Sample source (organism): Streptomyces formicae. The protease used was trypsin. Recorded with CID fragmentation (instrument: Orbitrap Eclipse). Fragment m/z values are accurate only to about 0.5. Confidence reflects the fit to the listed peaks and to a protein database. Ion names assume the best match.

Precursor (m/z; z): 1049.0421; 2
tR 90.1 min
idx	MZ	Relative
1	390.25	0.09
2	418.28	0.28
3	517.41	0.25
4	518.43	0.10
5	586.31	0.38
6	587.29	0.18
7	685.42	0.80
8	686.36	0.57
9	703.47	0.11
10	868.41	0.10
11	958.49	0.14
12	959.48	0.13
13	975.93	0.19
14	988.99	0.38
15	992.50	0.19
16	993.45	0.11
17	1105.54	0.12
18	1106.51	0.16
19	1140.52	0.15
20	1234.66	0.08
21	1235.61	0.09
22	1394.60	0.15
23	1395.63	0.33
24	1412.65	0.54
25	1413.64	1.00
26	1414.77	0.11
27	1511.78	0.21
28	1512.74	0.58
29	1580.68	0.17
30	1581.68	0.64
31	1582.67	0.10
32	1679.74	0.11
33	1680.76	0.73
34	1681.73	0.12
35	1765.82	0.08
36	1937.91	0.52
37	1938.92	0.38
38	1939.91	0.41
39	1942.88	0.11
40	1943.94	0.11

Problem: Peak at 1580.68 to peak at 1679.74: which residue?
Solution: For a gap of 99.06, the match is valine (V), with residue mass 99.07.

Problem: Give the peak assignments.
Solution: 586.31 is y6, 685.42 is y7, 958.49 is y10, 1105.54 is y11, 1234.66 is y12, 1394.60 is y13, 1580.68 is y14, 1679.74 is y15, 418.28 is b1, 517.41 is b2, 703.47 is b3, 992.50 is b5, 1412.65 is b9, 1511.78 is b10, 390.25 is a1, 518.43 is b2 isotope, 587.29 is y6 isotope, 993.45 is b5 isotope

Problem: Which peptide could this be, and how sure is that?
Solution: [TMTpro]-IVWC[Carbamidomethyl]EFGTDVPGVSAR - 99%

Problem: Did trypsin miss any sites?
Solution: No site was missed.

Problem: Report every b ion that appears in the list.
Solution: b1, b2, b3, b5, b9 and b10.

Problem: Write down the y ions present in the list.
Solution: y6, y7, y10, y11, y12, y13, y14 and y15.

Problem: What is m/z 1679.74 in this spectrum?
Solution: Ion: y15. m/z: 1679.74. Corresponds to the last 15 residues (VWCEFGTDVPGVSAR), charge 1+.